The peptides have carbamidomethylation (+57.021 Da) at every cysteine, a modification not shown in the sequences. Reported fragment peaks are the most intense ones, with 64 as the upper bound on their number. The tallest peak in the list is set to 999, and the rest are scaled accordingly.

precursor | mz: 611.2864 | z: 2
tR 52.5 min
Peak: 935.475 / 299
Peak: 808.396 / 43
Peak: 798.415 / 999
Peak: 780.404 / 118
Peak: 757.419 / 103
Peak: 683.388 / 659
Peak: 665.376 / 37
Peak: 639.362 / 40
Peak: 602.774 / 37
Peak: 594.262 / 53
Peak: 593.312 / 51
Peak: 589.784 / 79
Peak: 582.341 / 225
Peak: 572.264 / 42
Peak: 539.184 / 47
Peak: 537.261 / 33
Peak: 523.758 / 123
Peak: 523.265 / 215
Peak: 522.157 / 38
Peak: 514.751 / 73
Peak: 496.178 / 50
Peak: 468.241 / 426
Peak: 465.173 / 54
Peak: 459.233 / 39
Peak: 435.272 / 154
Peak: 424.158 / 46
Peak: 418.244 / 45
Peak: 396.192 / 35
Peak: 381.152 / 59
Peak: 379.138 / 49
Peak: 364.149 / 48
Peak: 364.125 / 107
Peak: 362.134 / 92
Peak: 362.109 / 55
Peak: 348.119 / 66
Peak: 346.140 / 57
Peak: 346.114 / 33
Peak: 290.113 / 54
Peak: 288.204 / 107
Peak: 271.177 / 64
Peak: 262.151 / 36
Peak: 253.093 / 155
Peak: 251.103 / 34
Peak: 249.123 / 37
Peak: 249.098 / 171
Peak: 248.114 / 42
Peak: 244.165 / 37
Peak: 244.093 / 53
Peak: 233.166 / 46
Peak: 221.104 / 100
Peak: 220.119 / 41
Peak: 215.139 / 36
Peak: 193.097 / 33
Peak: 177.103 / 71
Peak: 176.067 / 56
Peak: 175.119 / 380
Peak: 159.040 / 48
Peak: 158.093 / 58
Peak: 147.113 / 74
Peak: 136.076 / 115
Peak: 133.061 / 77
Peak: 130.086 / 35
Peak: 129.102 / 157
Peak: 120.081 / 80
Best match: [Carbamyl]-DQHDTFFLR, near certain
PTMs: carbamylation on the N-terminus
Formula: C54H76N16O17
Share of listed intensity explained: 67%
Protein: Phenylalanine--tRNA ligase alpha subunit (FARSA, Q9Y285)
Measured neutral mass: 1220.558 Da
Residues whose order the peaks leave open: none
Assigned peaks: 120.081: immonium F, 158.093: y1-NH3, 159.040: b1, 175.119: y1, 249.123: TF internal, 253.093: HD internal, 271.177: y2-NH3, 288.204: y2, 346.140: DTF-H2O internal, 364.149: DTF internal, 381.152: QHD internal, 396.192: TFF internal, 418.244: y3-NH3, 424.158: b3, 435.272: y3, 459.233: y7-H2O^2, 468.241: y7^2, 522.157: b4-NH3, 523.265: y8-H2O^2, 523.758: y8-NH3^2, 539.184: b4, 582.341: y4, 602.774: prec-NH3^2, 665.376: y5-H2O, 683.388: y5, 780.404: y6-H2O, 798.415: y6, 935.475: y7

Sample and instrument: Source species: Homo sapiens. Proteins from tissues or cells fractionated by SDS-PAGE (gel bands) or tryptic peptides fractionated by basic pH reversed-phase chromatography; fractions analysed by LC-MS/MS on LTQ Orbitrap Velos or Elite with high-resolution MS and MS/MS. Conditions of this sample: clinical group: histologically normal; time: adult; material: CD4+ T cells; extract: basic reversed-phase peptide fractionation; method: basic reversed-phase fractionation, LTQ Orbitrap Elite; fraction: 04. Protease used: trypsin. Which fragmentation method? HCD.